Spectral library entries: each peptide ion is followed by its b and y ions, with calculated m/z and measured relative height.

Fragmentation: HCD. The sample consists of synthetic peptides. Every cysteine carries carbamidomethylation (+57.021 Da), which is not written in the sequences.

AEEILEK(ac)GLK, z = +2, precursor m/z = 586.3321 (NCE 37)
147.113 <0.13> (y1) | 201.087 <1.00> (b2) | 260.197 <0.05> (y2) |
317.218 <0.31> (y3) | 330.130 <0.46> (b3) | 365.229 <0.05> (y6^2+) |
443.214 <0.05> (b4) | 487.324 <0.48> (y4) | 616.366 <0.43> (y5) |
729.451 <0.71> (y6) | 842.535 <0.30> (y7) | 971.577 <0.27> (y8)

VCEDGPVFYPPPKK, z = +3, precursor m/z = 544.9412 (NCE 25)
147.113 <0.03> (y1) | 260.106 <0.14> (b2) | 283.687 <0.28> (y5^2+) |
365.218 <0.11> (y6^2+) | 372.261 <0.04> (y3) | 389.149 <0.02> (b3) |
438.753 <0.05> (y7^2+) | 469.313 <0.18> (y4) | 504.176 <0.02> (b4) |
536.813 <0.02> (y9^2+) | 561.197 <0.13> (b5) | 565.324 <0.07> (y10^2+) |
566.366 <1.00> (y5) | 622.837 <0.06> (y11^2+) | 658.250 <0.07> (b6) |
687.359 <0.29> (y12^2+) | 729.429 <0.19> (y6) | 757.319 <0.25> (b7) |
767.374 <0.23> (y13^2+) | 876.498 <0.11> (y7) | 904.387 <0.24> (b8) |
1067.450 <0.03> (b9)

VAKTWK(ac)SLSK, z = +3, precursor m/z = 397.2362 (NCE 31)
147.113 <0.23> (y1) | 171.113 <0.07> (b2) | 234.145 <0.38> (y2) |
299.208 <0.04> (b3) | 347.229 <0.09> (y3) | 395.727 <0.02> (y6^2+) |
400.255 <0.05> (b4) | 434.261 <0.47> (y4) | 510.298 <0.28> (y8^2+) |
545.816 <0.23> (y9^2+) | 586.335 <0.06> (b5) | 604.366 <0.37> (y5) |
790.446 <0.47> (y6) | 891.493 <1.00> (y7)

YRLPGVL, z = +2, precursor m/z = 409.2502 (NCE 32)
132.102 <0.55> (y1) | 231.170 <0.03> (y2) | 294.169 <0.01> (b5^2+) |
320.172 <0.15> (b2) | 385.245 <0.02> (y4) | 433.256 <0.13> (b3) |
587.330 <1.00> (b5) | 654.430 <0.01> (y6) | 686.398 <0.41> (b6)

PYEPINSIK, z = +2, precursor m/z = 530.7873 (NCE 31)
147.113 <0.08> (y1) | 260.197 <0.03> (y2) | 261.123 <0.54> (b2) |
336.208 <0.02> (y6^2+) | 347.229 <0.06> (y3) | 390.166 <0.31> (b3) |
461.272 <0.12> (y4) | 487.219 <0.02> (b4) | 574.356 <0.04> (y5) |
600.303 <0.03> (b5) | 671.409 <1.00> (y6) | 714.346 <0.03> (b6) |
800.451 <0.56> (y7) | 963.515 <0.50> (y8)

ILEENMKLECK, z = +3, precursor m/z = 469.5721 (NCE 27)
147.113 <0.16> (y1) | 227.175 <0.13> (b2) | 307.143 <0.16> (y2) |
436.186 <0.05> (y3) | 461.728 <0.08> (y7^2+) | 526.249 <0.16> (y8^2+) |
549.270 <0.08> (y4) | 590.770 <0.95> (y9^2+) | 647.312 <1.00> (y10^2+) |
677.365 <0.08> (y5) | 808.406 <0.05> (y6) | 922.448 <0.05> (y7) |
1051.491 <0.05> (y8)

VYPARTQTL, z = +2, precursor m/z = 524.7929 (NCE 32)
132.102 <0.03> (y1) | 233.150 <0.04> (y2) | 263.139 <0.07> (b2) |
393.727 <0.35> (y7^2+) | 475.259 <0.02> (y8^2+) | 618.357 <0.03> (y5) |
689.394 <0.09> (y6) | 786.447 <1.00> (y7) | 949.510 <0.02> (y8)

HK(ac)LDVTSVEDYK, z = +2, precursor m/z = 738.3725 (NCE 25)
147.113 <0.22> (y1) | 308.172 <0.88> (b2) | 310.176 <0.63> (y2) |
421.256 <0.10> (b3) | 425.203 <0.06> (y3) | 536.283 <0.09> (b4) |
554.246 <0.07> (y4) | 635.351 <0.19> (b5) | 669.843 <0.26> (y11^2+) |
736.399 <0.06> (b6) | 841.394 <0.19> (y7) | 940.462 <0.19> (y8) |
1051.542 <0.07> (b9) | 1055.489 <0.38> (y9) | 1166.569 <0.67> (b10) |
1168.573 <1.00> (y10) | 1329.632 <0.07> (b11) | 1338.679 <0.30> (y11)